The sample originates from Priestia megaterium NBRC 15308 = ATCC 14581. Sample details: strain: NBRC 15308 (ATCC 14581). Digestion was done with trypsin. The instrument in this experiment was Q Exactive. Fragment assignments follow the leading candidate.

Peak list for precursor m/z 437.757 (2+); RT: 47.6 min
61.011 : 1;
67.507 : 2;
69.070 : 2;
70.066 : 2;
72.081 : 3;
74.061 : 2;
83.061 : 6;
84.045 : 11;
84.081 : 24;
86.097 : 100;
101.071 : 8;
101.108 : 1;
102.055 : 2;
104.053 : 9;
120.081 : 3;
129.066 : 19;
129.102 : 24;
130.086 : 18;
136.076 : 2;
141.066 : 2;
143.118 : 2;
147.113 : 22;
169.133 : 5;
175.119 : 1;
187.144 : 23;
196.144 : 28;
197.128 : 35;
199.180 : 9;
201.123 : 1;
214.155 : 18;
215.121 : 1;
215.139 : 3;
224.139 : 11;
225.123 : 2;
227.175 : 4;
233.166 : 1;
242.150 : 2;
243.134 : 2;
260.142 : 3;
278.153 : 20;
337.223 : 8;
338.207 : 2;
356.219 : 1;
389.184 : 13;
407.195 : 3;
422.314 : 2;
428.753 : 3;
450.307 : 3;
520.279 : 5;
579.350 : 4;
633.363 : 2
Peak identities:
immonium E-H2O	84.045
immonium K-NH3	84.081
immonium L/I	86.097
a1	101.071
immonium K	101.108
immonium E	102.055
immonium M	104.053
y1-H2O	129.102
y1-NH3	130.086
y1	147.113
internal IL-CO	199.180
a2	214.155
internal LE-CO	215.139
b2-H2O	224.139
b2-NH3	225.123
internal IL	227.175
b2	242.150
internal LE	243.134
y2-H2O	260.142
y2	278.153
b3-H2O	337.223
b3-NH3	338.207
internal LLE	356.219
y3-H2O	389.184
y3	407.195
precursor-H2O²⁺	428.753
b4-H2O	450.307
y4	520.279
b5-H2O	579.350
y5	633.363
Call: QILLEMK
Probability correct: 99%
PTMs: none
Chemical formula: C39H71N9O11S
Monoisotopic mass: 873.4994 Da
Backbone bonds with an ion: 5 of 6
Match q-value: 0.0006
Species: Priestia megaterium
Precursor neutral mass: 873.499 Da
Stretches of unproven order: Q1-I2